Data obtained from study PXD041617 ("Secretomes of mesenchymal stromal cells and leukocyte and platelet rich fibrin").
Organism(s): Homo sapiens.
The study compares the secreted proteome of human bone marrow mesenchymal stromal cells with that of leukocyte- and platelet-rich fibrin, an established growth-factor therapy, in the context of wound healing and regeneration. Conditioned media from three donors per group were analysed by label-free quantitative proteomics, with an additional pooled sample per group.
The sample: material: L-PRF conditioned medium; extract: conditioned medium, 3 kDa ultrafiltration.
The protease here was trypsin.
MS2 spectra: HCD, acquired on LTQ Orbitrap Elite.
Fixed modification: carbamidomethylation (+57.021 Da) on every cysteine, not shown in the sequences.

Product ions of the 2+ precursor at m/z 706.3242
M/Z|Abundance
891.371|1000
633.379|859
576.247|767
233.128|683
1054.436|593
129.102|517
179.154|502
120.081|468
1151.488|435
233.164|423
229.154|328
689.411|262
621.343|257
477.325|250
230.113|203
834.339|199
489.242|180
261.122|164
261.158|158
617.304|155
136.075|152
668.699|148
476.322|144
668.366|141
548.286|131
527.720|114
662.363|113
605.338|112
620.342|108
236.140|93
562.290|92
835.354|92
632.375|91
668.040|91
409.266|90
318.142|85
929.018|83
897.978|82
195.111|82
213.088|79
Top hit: LFPYGGCQGNGNK
Match confidence: 99%
Alternatives: n/a
PTMs: only the fixed ones
Formula: C61H90N18O19S
Error: -0.8 ppm
Share of listed intensity explained: 56%
Residues whose order the peaks leave open: L1-F2, G5-C7, G9-G11, N12-K13
Ions assigned:
| m/z | ion |
|---|---|
| 120.081 | Imm-F |
| 129.102 | y1-H2O |
| 136.075 | Imm-Y |
| 233.128 | internal-PY-CO |
| 233.164 | a2 |
| 261.122 | internal-PY |
| 261.158 | b2 |
| 318.142 | internal-PYG |
| 489.242 | y5 |
| 527.720 | y10^2+ |
| 576.247 | y11^2+ |
| 617.304 | y6 |
| 891.371 | y9 |
| 1054.436 | y10 |
| 1151.488 | b11 |